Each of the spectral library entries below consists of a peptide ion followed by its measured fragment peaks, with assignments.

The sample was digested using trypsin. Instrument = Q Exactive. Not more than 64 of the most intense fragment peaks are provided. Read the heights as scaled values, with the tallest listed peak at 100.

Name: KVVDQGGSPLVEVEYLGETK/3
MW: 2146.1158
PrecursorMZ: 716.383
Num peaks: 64
120.081 85
129.102 100 y1-H2O
130.086 19 y1-NH3
133.061 26
136.076 96 Imm-Y
147.113 38 y1
171.113 12 int LG
171.149 86 int VV-CO
173.129 17
183.113 26
183.149 49
187.073 13 int GE
187.108 13 int VD-CO
187.144 31
199.144 34 int VV
201.123 62 int VE-CO
205.097 19
211.144 34 b2-NH3
215.104 12 int VD
215.139 39
216.762 13
221.092 11
229.118 73 int VE
230.150 12 y2-H2O
244.092 12 int DQ
248.161 65 y2
249.161 20
265.118 11 int EY-CO
280.129 14
288.117 13 int GET
293.113 17 int EY
300.156 14 int LGE
314.171 19 int VVD
327.240 13 b3
358.164 13
359.197 19 y3-H2O
377.200 19 y3
434.225 86 y4
439.258 15 int PLVE
442.268 14 b4
487.274 12
502.217 13
547.311 46 y5
630.429 15
710.373 58 y6
745.450 14
753.388 47 b8-H2O
771.399 64 b8
821.402 17 y7-H2O
839.415 56 y7
938.484 34 y8
953.543 12 a10
963.521 11 b10-H2O
964.519 11 b10-NH3
973.546 21
981.537 68 b10
1030.556 12
1049.519 11 y9-H2O
1067.525 30 y9
1080.617 14 b11
1117.591 12
1166.592 16 y10
1209.652 11 b12
1232.620 20
Conf.: very likely, 90%